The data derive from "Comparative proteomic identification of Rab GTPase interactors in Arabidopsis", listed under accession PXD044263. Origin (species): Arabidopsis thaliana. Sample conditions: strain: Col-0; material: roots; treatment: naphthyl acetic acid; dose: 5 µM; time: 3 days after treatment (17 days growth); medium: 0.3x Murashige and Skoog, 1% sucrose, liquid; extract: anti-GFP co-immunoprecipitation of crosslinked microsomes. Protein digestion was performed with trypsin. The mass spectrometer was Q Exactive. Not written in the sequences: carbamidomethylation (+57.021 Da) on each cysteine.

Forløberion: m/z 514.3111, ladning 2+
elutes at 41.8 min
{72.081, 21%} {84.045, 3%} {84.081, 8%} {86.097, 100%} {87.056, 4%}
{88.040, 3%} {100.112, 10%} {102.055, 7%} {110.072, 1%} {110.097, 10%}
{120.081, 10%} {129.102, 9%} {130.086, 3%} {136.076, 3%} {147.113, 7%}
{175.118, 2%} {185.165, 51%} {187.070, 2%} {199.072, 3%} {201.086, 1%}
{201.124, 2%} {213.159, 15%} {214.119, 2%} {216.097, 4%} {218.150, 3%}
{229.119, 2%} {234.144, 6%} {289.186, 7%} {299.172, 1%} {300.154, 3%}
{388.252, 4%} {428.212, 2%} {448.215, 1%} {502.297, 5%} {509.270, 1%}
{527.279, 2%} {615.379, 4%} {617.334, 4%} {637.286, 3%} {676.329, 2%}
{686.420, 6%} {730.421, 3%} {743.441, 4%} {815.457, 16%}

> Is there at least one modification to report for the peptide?
None to report.

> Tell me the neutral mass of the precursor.
Using (m/z − 1.00728) × 2, the mass is 1026.608 Da.

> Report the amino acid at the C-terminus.
K, lysine.

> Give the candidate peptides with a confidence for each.
1) IVEAINVAAK (99%)

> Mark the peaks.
{"147.11": "y1+", "218.15": "y2+", "289.19": "y3+", "388.25": "y4+", "502.30": "y5+", "615.38": "y6+", "686.42": "y7+", "815.46": "y8+", "213.16": "b2+", "129.10": "y1-H2O+", "130.09": "y1-NH3+", "201.12": "y2-NH3+", "185.17": "a2+", "201.09": "int(EA)", "214.12": "int(NV)", "229.12": "int(VE)", "299.17": "int(AIN)", "300.15": "int(VEA)", "428.21": "int(EAIN)", "72.08": "imm. V", "84.05": "imm. E-H2O", "84.08": "imm. K-NH3", "86.10": "imm. L/I", "87.06": "imm. N", "102.06": "imm. E"}

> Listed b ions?
b2.